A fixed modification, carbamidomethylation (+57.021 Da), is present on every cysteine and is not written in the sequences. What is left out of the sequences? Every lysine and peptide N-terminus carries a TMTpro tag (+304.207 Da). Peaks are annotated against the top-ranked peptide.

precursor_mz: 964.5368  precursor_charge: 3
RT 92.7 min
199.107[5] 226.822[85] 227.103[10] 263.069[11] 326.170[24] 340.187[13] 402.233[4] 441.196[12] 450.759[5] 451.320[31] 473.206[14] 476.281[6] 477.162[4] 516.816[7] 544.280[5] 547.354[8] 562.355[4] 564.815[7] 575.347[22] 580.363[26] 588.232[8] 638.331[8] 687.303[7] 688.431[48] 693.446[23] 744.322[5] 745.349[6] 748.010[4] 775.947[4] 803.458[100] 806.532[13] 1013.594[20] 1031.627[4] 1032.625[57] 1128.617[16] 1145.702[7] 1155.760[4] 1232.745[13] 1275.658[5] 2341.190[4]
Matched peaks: 199.11 -> internal PE-CO | 227.10 -> internal PE | 263.07 -> internal DM[+15.9949] | 326.17 -> internal IDP | 340.19 -> internal LPE | 441.20 -> internal DPLD | 451.32 -> y1 | 473.21 -> internal PLDM[+15.9949] | 476.28 -> b2 | 477.16 -> internal DM[+15.9949]VD | 516.82 -> y6^2+ | 547.35 -> a3 | 562.36 -> y2-H2O | 575.35 -> b3 | 580.36 -> y2 | 687.30 -> internal PLDM[+15.9949]VD | 688.43 -> b4 | 693.45 -> y3 | 803.46 -> b5 | 806.53 -> y4 | 1013.59 -> b7 | 1032.63 -> y6 | 1128.62 -> b8 | 1145.70 -> y7 | 1232.75 -> y8 | 1275.66 -> b9
Peptide candidates:
1. GNVIDPLDM[+15.9949]VDGISLPELLEK	0.99
Modifications: oxidation on M9
Precursor mass error: +0.9 ppm
Explained intensity: 77%
Bond coverage: 14 of 20
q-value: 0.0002
Measured neutral mass: 2890.589 Da

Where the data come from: Enzymatic digestion was performed using trypsin. Mass spectrometer used: Orbitrap Fusion Lumos.